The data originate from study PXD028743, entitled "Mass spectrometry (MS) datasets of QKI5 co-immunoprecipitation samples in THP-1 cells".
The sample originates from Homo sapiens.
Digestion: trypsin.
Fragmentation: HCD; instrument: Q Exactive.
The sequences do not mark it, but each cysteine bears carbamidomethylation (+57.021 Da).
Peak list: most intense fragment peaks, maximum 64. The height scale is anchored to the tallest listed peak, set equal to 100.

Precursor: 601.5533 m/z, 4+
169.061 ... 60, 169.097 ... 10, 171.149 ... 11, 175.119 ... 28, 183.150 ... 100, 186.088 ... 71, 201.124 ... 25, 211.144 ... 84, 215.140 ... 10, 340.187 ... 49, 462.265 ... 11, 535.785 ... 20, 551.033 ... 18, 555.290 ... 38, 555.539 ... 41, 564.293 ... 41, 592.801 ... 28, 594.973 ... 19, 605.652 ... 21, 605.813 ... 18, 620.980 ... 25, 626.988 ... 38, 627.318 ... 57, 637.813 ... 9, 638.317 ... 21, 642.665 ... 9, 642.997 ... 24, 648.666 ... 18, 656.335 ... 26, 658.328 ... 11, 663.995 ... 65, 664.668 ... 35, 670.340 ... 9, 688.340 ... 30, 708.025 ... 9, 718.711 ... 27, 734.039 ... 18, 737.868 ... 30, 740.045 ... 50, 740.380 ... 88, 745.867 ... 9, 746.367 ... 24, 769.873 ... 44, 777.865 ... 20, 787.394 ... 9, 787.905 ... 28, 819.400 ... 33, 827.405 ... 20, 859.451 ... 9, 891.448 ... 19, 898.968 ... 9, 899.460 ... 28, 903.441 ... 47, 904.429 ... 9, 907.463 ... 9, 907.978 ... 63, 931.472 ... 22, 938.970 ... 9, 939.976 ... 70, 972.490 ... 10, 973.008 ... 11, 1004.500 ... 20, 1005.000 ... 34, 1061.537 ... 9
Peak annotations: 169.061: b2-NH3, 175.119: y1, 186.088: b2, 340.187: internal PLE, 462.265: y4, 535.785: y9++, 555.290: y10-H2O++, 564.293: y10++, 605.813: y11-CH4SO++, 626.988: y16+++, 627.318: y16+++ M+1, 637.813: y11++, 638.317: b6, 656.335: y12-CH4SO++, 658.328: b12-H2O++, 688.340: y12++, 737.868: y13-CH4SO++, 740.045: y19+++, 740.380: y19+++ M+1, 769.873: y13++, 819.400: y14++, 907.978: y16-CH4SO++, 931.472: y16-NH3++, 939.976: y16++, 1004.500: y17++, 1005.000: y17++ M+1
Best hit: GQPLEP(+15.99)KVYTM(+15.99)GPPREELSSR
Probability correct: 50%
Other possibilities: something unlisted (50%)
Measured neutral mass: 2402.184 Da